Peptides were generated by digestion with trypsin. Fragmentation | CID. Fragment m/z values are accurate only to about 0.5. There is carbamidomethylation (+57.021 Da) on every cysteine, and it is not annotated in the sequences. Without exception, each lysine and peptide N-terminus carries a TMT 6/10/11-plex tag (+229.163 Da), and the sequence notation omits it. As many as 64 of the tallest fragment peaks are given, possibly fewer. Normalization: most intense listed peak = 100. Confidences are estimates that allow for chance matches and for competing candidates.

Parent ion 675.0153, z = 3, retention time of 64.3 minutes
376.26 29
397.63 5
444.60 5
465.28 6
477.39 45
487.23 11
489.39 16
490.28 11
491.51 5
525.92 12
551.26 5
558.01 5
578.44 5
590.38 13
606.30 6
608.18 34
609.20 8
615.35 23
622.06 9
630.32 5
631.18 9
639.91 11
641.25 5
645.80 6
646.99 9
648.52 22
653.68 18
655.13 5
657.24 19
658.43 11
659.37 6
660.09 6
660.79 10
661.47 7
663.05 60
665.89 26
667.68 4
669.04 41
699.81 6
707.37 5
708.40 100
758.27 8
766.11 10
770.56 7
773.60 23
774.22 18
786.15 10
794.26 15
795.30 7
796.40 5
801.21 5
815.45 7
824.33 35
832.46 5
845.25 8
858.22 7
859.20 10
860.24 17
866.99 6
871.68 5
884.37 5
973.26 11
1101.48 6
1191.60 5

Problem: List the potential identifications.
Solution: GDDQLSGAQQWMTK, 99%

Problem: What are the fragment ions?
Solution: {"y(1)": 376.26, "y(4) 2+": 397.63, "y(2)": 477.39, "b(8) 2+": 487.23, "y(6) 2+": 525.92, "b(9) 2+": 551.26, "y(3)": 608.18, "y(3) isotope": 609.20, "b(10) 2+": 615.35, "precursor-H2O 3+": 669.04, "b(11) 2+": 708.40, "b(5)": 758.27, "b(12) 2+": 773.60, "y(4)": 794.26, "y(4) isotope": 795.30, "b(13) 2+": 824.33, "b(6)": 845.25, "b(7)-H2O": 884.37, "b(8)": 973.26, "b(9)": 1101.48}

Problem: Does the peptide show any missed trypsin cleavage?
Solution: No site was missed.

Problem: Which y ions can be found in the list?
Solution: y1, y2, y3, y4 and y6.

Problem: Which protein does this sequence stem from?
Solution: Papillary Renal Cell carcinoma (Translocation-associated) (Prcc, Q9EQC8), residues 415 to 428.

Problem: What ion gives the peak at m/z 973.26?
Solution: m/z 973.26, ion b(8), the first 8 residues (GDDQLSGA), charge 1+.